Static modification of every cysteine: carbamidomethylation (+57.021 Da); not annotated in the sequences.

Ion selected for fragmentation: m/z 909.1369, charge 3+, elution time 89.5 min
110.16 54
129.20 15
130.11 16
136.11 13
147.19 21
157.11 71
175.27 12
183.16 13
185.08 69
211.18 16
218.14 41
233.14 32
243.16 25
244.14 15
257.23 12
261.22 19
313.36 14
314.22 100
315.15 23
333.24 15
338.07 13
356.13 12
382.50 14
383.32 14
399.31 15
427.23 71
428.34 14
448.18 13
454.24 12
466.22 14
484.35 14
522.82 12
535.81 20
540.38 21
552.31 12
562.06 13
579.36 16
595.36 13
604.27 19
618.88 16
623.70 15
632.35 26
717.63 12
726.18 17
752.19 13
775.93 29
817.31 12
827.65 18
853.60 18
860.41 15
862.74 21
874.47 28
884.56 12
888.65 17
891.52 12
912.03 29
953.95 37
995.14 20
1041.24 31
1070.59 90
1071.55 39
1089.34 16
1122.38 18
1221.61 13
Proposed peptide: none found

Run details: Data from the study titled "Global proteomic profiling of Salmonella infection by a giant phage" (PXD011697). Species: Salmonella phage SPN3US. Conditions of this sample: material: cells; medium: M9CA medium with glucose. Protein cleavage by trypsin. Instrument | Orbitrap Fusion Lumos. MS2 resolution: low (0.5 m/z tolerance).